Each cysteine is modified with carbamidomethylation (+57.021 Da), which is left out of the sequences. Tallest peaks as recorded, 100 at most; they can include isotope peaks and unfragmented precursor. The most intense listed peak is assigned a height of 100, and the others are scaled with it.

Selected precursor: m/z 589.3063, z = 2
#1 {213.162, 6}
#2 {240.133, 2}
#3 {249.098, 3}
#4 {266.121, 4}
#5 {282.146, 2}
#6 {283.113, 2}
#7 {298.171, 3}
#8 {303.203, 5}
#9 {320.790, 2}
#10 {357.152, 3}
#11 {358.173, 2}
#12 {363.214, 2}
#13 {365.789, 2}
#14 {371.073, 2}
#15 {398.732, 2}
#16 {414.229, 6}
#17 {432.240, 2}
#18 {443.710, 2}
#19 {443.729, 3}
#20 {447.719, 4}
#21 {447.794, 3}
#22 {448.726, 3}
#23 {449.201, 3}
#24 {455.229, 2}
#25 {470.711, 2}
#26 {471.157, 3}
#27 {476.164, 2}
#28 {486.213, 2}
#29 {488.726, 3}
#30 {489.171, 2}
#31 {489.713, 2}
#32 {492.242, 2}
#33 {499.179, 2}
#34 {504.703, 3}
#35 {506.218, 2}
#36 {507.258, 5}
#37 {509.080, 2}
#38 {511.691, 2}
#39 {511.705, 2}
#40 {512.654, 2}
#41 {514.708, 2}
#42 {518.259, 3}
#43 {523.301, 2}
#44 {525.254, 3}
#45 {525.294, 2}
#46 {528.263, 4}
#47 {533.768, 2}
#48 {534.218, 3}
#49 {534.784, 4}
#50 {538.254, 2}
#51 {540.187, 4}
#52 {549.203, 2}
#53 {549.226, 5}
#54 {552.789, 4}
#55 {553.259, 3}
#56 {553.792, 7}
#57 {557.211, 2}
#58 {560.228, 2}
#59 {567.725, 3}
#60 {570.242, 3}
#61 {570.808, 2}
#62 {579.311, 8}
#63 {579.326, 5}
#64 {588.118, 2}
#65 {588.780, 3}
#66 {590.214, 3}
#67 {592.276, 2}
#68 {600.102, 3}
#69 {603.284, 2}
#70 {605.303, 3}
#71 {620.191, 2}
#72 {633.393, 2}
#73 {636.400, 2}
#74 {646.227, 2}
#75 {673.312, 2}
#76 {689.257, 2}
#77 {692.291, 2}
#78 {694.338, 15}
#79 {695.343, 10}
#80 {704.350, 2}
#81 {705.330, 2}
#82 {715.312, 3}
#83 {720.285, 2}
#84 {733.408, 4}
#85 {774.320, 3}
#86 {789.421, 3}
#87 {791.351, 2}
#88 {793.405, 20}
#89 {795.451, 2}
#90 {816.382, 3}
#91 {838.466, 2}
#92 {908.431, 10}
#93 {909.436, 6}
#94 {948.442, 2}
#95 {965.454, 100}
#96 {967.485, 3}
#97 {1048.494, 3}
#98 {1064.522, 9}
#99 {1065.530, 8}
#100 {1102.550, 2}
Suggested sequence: LVGDVDFEGVK
Match probability: 0.99
Modified residues: none
Elemental formula: C53H84N12O18
Explained intensity: 48%
From protein: Bifunctional methylenetetrahydrofolate dehydrogenase/cyclohydrolase, mitochondrial (MTHFD2, Q0P5C2)
Location: 289-299
Taxon: Bos taurus
Observed mass: 1176.598 Da
Residues the ladder does not order: G9-K11
Labelled peaks:
213.162  b2
303.203  y3
414.229  y4-18
432.240  y4
579.311  y5
694.338  y6
695.343  y6+i
793.405  y7
908.431  y8
909.436  y8+i
965.454  y9
1064.522  y10
1065.530  y10+i

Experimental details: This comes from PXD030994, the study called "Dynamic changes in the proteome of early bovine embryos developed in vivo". The sample was taken from Bos taurus. Experimental condition: strain: Holstein (donor dams); material: pooled embryos; setting: developed in vivo; time: blastocyst. Protease: trypsin. Acquired on timsTOF Pro.